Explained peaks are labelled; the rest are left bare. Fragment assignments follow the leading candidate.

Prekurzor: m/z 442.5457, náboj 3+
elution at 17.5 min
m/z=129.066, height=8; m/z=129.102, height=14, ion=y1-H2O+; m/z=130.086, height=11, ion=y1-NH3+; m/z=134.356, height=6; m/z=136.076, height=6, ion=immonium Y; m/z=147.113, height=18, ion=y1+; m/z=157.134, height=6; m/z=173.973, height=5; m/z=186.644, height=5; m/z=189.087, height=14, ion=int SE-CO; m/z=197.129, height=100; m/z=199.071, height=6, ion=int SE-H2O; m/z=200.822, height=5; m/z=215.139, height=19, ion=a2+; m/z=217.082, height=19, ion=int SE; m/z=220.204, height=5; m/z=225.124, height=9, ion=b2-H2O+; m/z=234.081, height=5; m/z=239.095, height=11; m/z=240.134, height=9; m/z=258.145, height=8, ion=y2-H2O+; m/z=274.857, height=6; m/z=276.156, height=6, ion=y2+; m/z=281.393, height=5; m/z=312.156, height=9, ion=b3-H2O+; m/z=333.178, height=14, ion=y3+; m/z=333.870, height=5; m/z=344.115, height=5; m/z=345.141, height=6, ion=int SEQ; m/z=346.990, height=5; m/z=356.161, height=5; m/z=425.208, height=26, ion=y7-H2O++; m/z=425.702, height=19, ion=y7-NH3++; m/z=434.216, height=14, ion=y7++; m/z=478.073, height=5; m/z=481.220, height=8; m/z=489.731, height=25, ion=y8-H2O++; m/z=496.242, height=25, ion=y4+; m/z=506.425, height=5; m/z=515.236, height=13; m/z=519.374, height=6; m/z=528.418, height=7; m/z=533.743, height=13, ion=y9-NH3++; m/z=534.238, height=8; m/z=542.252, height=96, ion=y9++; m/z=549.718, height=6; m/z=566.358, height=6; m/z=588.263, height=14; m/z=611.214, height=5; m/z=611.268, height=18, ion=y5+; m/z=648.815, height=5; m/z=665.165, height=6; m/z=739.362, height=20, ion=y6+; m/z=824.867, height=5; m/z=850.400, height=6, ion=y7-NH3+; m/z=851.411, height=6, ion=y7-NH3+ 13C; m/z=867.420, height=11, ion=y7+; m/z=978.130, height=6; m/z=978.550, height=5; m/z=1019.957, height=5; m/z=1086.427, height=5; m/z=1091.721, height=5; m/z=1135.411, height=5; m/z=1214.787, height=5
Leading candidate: EISEQKDYGEK
Estimated probability: 0.99
Formula: C56H88N14O23
Error: +0.4 ppm
Backbone bonds with an ion: 8 of 10
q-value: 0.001
Neutral mass: 1324.615 Da
Order taken from the database: E1-I2, S3-E4

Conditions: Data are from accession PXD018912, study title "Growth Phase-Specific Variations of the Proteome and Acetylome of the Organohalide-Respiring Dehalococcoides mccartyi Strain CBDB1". The sample material stems from Dehalococcoides mccartyi CBDB1. Experimental condition: strain: CBDB1; material: cells; medium: carbonate-buffered synthetic medium with acetate, hydrogen and 1,2,3-trichlorobenzene. Proteolysis: trypsin.